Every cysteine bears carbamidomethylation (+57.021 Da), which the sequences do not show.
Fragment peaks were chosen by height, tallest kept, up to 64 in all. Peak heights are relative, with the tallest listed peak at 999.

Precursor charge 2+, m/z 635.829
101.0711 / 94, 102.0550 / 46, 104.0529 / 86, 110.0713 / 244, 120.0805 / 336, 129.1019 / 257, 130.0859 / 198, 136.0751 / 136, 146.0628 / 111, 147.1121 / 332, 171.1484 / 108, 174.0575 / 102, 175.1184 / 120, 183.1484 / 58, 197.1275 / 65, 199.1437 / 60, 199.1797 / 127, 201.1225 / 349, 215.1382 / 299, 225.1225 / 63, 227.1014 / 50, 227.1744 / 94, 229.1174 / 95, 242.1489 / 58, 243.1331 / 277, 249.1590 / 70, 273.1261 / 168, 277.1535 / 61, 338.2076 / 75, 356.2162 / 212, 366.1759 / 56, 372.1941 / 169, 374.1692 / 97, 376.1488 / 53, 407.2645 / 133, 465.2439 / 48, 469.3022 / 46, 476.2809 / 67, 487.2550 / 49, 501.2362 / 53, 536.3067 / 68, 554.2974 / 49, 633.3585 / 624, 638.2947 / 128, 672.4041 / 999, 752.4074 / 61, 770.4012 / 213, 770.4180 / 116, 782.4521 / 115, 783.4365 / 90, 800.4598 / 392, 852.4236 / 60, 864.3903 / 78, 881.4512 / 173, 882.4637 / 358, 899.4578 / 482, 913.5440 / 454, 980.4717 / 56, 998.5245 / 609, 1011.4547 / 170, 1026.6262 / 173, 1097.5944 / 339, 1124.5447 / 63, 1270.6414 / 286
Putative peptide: [Acetyl]-MVVEHPEFLK
Certainty: firm
Modifications: acetylation on the N-terminus; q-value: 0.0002; Order not shown by the fragments: none
Fragment matches:
y1	147.11
y3	407.26
y4	536.31
y5	633.36
y6	770.42
y7	899.46
y8	998.52
y9	1097.59
b1	174.06
b2	273.13
b3	372.19
b4	501.24
b5	638.29
b7	864.39
b8	1011.45
b9	1124.54
y1-H2O	129.10
y1-NH3	130.09
y6-H2O	752.41
y7-H2O	881.45
a1	146.06
p	1270.64
int VV-CO	171.15
int VV	199.14
int VE-CO	201.12
int PE	227.10
int VE	229.12
int VEH	366.18
int PEF	374.17
int VVEH	465.24
int PEFL	487.26
E immonium	102.06
M immonium	104.05
H immonium	110.07
F immonium	120.08

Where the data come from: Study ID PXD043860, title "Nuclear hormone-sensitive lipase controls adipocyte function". Species of origin: Homo sapiens. The protease here was trypsin. The mass spectrometer was Q Exactive. The peak lists were processed by MaxQuant, which moves fragments of known charge to their 1+ m/z.